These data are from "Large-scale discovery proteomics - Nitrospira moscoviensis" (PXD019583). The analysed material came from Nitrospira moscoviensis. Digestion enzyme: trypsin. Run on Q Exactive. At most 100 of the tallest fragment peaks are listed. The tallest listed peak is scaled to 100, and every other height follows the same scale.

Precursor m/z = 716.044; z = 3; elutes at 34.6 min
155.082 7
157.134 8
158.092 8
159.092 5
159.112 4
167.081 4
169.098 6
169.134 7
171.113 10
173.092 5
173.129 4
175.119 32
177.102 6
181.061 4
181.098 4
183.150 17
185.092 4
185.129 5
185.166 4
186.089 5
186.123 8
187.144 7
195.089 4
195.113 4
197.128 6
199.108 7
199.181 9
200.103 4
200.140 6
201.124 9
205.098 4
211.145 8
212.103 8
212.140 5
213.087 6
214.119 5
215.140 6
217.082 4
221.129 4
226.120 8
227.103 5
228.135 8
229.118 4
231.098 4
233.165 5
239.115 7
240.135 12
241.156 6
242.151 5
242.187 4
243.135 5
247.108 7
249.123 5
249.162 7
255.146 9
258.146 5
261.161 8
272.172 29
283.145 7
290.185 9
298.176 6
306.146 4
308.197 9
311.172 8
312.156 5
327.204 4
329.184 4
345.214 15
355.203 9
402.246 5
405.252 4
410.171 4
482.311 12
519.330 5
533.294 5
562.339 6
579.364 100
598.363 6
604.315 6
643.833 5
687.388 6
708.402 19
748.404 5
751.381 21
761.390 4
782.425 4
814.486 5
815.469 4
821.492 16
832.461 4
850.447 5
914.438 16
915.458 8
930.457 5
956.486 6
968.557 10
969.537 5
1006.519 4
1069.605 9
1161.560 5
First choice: KM(ox)AVSAFYYTFLEPPIPR (confidence 99%)
Elemental formula: C103H152N22O26S
Monoisotopic mass: 2145.0969 Da
Share of listed intensity explained: 45%
Protein match: Putative Nitrite oxidoreductase, cytochrome c containing membrane subunit (NITMOv2_3640, A0A0K2GHE3)
Protein's organism: Nitrospira moscoviensis
Observed mass: 2145.110 Da
Fragment assignments: y(1)-NH3 158.092, y(1) 175.119, b(2)-CH4SO 212.140, AVS-H2O internal 240.135, y(2)-NH3 255.146, AVS internal 258.146, y(2) 272.172, y(5)(2+) 290.185, SAF internal 306.146, PPI internal 308.197, AVSA internal 329.184, y(7)-H2O(2+) 402.246, PPIP internal 405.252, y(4) 482.311, y(5)-NH3 562.339, y(5) 579.364, b(6) 604.315, b(7)-CH4SO 687.388, y(6) 708.402, b(7) 751.381, y(7) 821.492, b(8)-CH4SO 850.447, b(8) 914.438, y(8) 968.557, y(9) 1069.605